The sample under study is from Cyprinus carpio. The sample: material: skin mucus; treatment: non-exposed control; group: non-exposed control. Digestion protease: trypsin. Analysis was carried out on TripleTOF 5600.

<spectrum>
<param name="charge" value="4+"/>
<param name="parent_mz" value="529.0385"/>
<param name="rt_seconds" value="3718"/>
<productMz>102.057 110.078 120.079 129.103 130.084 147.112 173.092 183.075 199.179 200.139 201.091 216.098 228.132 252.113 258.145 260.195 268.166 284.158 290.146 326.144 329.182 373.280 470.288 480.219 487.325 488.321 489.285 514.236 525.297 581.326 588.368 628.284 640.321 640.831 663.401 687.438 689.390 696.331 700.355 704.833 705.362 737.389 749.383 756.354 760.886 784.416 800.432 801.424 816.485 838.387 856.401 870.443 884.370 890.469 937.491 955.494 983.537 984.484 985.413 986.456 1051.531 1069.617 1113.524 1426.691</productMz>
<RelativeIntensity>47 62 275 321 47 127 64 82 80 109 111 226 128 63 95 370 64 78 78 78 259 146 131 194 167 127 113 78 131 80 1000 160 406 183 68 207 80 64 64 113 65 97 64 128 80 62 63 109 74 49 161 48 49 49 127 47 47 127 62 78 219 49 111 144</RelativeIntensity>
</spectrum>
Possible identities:
1) EAIKTFQHNLDEVTNIIK, probability 99%
Formula: C94H153N25O30
Theoretical neutral mass: 2112.1215 Da
Precursor mass error: +1.6 ppm
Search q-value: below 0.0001
Observed mass: 2112.125 Da
Order not fixed by the main ion series: E1-A2, I3-H8, N9-D11
Peak identities: 102.057 is a1 | 120.079 is immonium F | 129.103 is y1-H2O | 130.084 is y1-NH3 | 147.112 is y1 | 173.092 is a2 | 183.075 is b2-H2O | 200.139 is int NL-CO | 201.091 is b2 | 216.098 is int TN | 228.132 is int NL | 260.195 is y2 | 329.182 is int TNI | 373.280 is y3 | 480.219 is int HNLD | 487.325 is y4 | 514.236 is int TFQH | 525.297 is b5-H2O | 588.368 is y5 | 640.321 is b11-H2O++ | 687.438 is y6 | 704.833 is b12-H2O++ | 800.432 is b7-H2O | 801.424 is b7-NH3 | 816.485 is y7 | 937.491 is b8-H2O | 955.494 is b8 | 983.537 is y17-H2O++ | 1051.531 is b9-H2O | 1426.691 is b12